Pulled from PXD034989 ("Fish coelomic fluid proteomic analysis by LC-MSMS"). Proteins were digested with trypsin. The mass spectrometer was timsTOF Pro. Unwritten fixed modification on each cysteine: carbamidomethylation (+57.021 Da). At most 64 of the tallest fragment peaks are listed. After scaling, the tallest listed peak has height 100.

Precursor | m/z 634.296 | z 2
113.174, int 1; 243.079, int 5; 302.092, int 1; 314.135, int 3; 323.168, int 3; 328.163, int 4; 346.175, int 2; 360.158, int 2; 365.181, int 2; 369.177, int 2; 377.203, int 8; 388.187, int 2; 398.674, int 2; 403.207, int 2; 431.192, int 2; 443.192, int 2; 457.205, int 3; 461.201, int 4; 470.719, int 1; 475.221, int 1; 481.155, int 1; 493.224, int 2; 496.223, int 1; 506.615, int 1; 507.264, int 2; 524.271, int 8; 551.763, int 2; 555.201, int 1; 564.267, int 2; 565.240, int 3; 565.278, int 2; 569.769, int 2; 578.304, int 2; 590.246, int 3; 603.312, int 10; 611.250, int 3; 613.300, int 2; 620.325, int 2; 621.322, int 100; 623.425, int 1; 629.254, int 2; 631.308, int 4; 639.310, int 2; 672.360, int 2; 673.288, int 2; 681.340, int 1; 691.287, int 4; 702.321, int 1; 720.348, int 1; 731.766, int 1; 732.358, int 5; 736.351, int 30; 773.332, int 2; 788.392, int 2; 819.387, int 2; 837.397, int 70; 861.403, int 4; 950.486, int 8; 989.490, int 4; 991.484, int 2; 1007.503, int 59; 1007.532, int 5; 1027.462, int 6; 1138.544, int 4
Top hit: EMGLTDPFTEK, 99%
Formula: C55H86N12O20S
Backbone bonds with an ion: 8 of 10
Annotated peaks: 621.32 is y5+ | 837.40 is y7+ | 1007.50 is y9+ | 736.35 is y6+ | 603.31 is y5-H2O+ | 950.49 is y8+ | 524.27 is y4+ | 377.20 is y3+ | 243.08 is b2-H2O+ | 989.49 is y9-H2O+ | 461.20 is int TDPF | 1138.54 is y10+ | 328.16 is int PFT-H2O | 314.14 is int TDP | 629.25 is b6-H2O+ | 819.39 is y7-H2O+ | 431.19 is b4+ | 346.18 is int PFT | 475.22 is int PFTE